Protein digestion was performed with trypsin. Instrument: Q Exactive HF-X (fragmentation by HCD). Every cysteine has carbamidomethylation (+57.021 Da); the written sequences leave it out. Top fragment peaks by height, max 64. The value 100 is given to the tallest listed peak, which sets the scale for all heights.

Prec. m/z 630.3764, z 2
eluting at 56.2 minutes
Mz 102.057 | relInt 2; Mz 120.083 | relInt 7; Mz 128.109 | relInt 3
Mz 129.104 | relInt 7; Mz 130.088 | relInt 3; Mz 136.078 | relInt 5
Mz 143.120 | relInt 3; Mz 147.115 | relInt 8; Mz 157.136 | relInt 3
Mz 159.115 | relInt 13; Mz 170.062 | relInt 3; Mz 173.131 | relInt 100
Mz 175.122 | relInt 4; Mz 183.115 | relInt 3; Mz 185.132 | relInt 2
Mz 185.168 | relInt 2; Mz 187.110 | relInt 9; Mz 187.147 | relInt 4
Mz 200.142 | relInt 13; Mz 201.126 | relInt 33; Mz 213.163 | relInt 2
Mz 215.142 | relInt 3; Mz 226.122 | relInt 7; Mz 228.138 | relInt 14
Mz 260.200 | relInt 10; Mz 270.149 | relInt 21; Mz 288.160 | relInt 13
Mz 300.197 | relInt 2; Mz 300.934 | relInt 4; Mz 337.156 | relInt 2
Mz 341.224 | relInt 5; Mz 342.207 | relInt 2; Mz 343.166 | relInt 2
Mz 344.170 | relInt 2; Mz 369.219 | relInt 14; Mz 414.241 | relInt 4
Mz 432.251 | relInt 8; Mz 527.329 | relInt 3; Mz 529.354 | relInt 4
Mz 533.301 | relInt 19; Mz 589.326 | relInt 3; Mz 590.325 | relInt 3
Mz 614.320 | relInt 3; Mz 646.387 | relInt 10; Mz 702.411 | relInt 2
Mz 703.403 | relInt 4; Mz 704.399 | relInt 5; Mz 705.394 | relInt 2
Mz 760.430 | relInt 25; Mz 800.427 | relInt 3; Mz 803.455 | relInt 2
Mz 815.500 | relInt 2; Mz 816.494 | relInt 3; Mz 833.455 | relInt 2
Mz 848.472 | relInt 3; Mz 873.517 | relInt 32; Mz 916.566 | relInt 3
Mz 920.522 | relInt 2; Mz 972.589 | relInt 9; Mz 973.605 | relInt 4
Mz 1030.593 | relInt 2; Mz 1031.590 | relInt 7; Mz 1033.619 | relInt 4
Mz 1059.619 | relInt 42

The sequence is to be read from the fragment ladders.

Since the precursor at m/z 630.3764 has charge 2+, its neutral mass is 1258.738 Da.

y series | from C-terminus | start H2O + H+ (19.018):
y1 147.115: +128.097 = K
y2 260.200: +113.085 = L/I
y4 432.251: +172.051 = maybe D + G; order not shown
y5 533.301: +101.050 = T
y6 646.387: +113.086 = L/I
y7 760.430: +114.043 = N
y8 873.517: +113.087 = L/I
y9 972.589: +99.072 = V
y10 1059.619: +87.030 = S
Step from the last y ion to MH+: 200.13 = maybe L/I + S, or T + V; order not shown

The b-ion series, read from the N-terminus, with a start of 1.007 (one proton):
b2 201.126: +200.119 = maybe L/I + S, or T + V; order not shown
b3 288.160: +87.034 = S

The steps fix [gap 200.119]SVLNLT[gap 172.051]LK, where a mass stands for residues that they leave open. Each L may be isoleucine.

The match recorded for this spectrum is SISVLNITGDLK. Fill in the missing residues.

200.119 Da is SI, whose residues add up to 200.116.
172.051 Da is GD, whose residues add up to 172.048.
Peptide mass: 1258.713 Da (calculated).

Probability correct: 99%
Annotation:
mz,ion
147.12,y1
260.20,y2
432.25,y4
533.30,y5
646.39,y6
760.43,y7
873.52,y8
972.59,y9
1059.62,y10
201.13,b2
288.16,b3
129.10,y1-H2O
130.09,y1-NH3
414.24,y4-H2O
183.12,b2-H2O
270.15,b3-H2O
369.22,b4-H2O
173.13,a2
159.12,int SV-CO
185.17,int VL-CO
187.11,int SV
187.15,int IT-CO
200.14,int LN-CO
213.16,int VL
215.14,int IT
228.14,int LN
300.20,int ISV
341.22,int LNI